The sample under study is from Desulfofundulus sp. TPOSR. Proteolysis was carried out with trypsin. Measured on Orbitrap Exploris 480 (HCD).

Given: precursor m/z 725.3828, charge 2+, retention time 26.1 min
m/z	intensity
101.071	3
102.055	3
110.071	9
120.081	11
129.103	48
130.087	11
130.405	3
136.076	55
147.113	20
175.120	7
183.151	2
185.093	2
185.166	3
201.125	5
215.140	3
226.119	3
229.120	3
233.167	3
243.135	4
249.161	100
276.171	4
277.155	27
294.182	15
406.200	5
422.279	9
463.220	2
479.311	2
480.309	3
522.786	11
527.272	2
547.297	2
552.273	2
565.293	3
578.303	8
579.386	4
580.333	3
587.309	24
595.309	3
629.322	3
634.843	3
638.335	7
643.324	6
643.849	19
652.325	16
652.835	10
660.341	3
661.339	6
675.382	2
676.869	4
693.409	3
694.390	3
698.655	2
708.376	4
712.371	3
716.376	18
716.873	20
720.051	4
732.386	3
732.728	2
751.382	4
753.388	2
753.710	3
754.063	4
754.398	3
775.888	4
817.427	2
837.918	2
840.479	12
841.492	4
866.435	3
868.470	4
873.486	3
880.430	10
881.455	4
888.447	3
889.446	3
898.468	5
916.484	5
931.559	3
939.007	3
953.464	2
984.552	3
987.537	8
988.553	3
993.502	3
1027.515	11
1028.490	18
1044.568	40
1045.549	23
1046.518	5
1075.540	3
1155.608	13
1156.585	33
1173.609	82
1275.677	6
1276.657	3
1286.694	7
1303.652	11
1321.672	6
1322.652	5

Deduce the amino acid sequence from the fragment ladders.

Charge 2+ and m/z 725.3828 put the neutral mass of the precursor at 1448.751 Da.

Start at 19.018 (water plus a proton) and follow the y series from the C-terminus:
y1 147.113: +128.095 = K
y2 294.182: +147.069 = F
y3 422.279: +128.097 = K
y5 693.409: +271.130 = a gap consistent with D + R
y6 840.479: +147.070 = F
y7 987.537: +147.058 = F
y8 1044.568: +57.031 = G
y9 1173.609: +129.041 = E
y10 1286.694: +113.085 = L/I
From the final y ion to the whole peptide (MH+): 163.06 = Y

Take a proton (1.007) as the start and read the b series from the N-terminus:
b2 277.155: +276.148 = a gap consistent with L/I + Y
b3 406.200: +129.045 = E
b4 463.220: +57.020 = G
b ion 1028.490: +565.270 = an open gap
b ion 1156.585: +128.095 = K
b ion 1303.652: +147.067 = F
How far from the last b ion to MH+ minus water? 128.10 = K

That gives YLEGFF(271.130 Da)KFK; these steps do not settle the rest. Read L as L or I.

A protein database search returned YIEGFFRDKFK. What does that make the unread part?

- RD: calculated 271.128, observed 271.130
The whole peptide comes to 1448.745 Da, against 1448.751 measured.

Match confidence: firm
Interpreted peaks: {"imm. E": 102.06, "imm. F": 120.08, "y1-18": 129.10, "y1-17": 130.09, "imm. Y": 136.08, "y1": 147.11, "internal-IE-28": 215.14, "internal-IE": 243.14, "a2": 249.16, "y2-18": 276.17, "b2": 277.16, "y2": 294.18, "b3": 406.20, "y3": 422.28, "b4": 463.22, "y8^2": 522.79, "internal-FRDK": 547.30, "y9-18^2": 578.30, "y9^2": 587.31, "y10-18^2": 634.84, "b10-18^2": 643.32, "y10^2": 643.85, "b10^2": 652.33, "y5": 693.41, "prec-18^2": 716.38, "prec-17^2": 716.87, "y6": 840.48, "y7": 987.54, "b8": 1028.49, "y8": 1044.57, "y9-18": 1155.61, "b9": 1156.59, "y9": 1173.61, "y10": 1286.69, "b10": 1303.65}